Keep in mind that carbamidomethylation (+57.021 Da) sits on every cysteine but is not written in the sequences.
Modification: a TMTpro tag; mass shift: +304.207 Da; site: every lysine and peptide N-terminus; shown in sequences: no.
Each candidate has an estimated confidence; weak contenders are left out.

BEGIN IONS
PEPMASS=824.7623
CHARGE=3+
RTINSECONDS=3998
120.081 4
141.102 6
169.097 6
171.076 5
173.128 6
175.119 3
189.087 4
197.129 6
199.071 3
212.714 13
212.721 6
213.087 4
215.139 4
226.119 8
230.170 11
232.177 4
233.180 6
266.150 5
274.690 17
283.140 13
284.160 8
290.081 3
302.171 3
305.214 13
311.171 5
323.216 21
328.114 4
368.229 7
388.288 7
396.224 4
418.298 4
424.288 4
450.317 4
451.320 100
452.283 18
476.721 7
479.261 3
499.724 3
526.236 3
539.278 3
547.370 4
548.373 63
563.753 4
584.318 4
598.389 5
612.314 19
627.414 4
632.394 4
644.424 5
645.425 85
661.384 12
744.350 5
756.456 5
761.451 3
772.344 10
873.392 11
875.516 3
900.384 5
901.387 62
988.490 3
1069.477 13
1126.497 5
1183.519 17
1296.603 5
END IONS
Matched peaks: [(120.08, "F immonium"), (141.10, "internal PA-CO"), (169.10, "internal PA"), (171.08, "internal TS-H2O"), (189.09, "internal TS"), (197.13, "internal LT-H2O"), (215.14, "internal LT"), (226.12, "internal PAG"), (274.69, "y2 2+"), (283.14, "internal PAGG"), (284.16, "internal LTS-H2O"), (290.08, "internal CE"), (302.17, "internal LTS"), (305.21, "whole tag"), (323.22, "y3 2+"), (396.22, "internal PAGGL"), (424.29, "a1"), (451.32, "y1"), (452.28, "b1"), (548.37, "y2"), (584.32, "a2"), (612.31, "b2"), (627.41, "y3-H2O"), (645.43, "y3"), (744.35, "a3"), (756.46, "y4-H2O"), (772.34, "b3"), (873.39, "a4"), (875.52, "y5"), (901.39, "b4"), (1069.48, "b6"), (1126.50, "b7"), (1183.52, "b8"), (1296.60, "b9")]
Best match: FCCEPAGGLTSLTEPPK [very high]
Molecular formula: C96[13C]14H176N22[15N]4O33S2; Theoretical neutral mass: 2471.2686 Da; Precursor mass error: -1.4 ppm; Explained intensity: 78%; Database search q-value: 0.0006; Protein match: NADH dehydrogenase [ubiquinone] flavoprotein 2, mitochondrial (Ndufv2, P19234); Protein's organism: Rattus norvegicus; Residues whose order the peaks leave open: P5-A6, T10-L12, T13-E14

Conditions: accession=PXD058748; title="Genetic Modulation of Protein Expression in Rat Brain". Organism: Rattus norvegicus. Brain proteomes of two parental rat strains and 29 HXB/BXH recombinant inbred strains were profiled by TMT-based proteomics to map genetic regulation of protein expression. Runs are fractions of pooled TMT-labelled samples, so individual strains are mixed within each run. Sample details: material: whole brain. Protein digestion was performed with trypsin. Fragmentation was carried out by HCD, with Orbitrap Fusion as the instrument.